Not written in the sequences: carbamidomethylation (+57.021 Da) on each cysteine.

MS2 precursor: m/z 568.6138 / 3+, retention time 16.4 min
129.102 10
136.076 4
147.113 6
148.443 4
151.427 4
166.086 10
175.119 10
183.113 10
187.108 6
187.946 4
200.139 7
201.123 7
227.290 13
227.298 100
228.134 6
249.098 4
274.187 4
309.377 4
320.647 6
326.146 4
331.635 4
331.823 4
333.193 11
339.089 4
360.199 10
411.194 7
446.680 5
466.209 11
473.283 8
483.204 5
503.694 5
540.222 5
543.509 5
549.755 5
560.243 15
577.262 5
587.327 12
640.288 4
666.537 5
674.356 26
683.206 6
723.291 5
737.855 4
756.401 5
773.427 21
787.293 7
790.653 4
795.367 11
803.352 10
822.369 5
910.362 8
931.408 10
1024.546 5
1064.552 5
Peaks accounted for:
- 136.076: imm(Y)
- 175.119: y1+
- 183.113: b2-CH4SO+
- 320.647: b5++
- 360.199: y3+
- 466.209: b7++
- 473.283: y4+
- 587.327: y5+
- 640.288: b5+
- 674.356: y6+
- 756.401: y7-NH3+
- 773.427: y7+
- 803.352: b6+
- 931.408: b7+
- 1064.552: y9+
Potential peptides:
#1 VM(+15.99)QHQYQVSNLGQR (near certain, 99%)
Modifications: oxidation on M2
Matched intensity: 31%
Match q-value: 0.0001
Protein match: Integrin alpha-M (ITGAM, P11215)
Protein positions: 950-963
Protein's organism: Homo sapiens
Neutral mass: 1702.820 Da

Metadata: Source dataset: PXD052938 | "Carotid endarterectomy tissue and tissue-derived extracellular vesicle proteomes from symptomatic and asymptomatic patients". Species of origin: Homo sapiens. The protein sample was treated with trypsin for digestion. The instrument in this experiment was Orbitrap Exploris 480; ions were fragmented by HCD.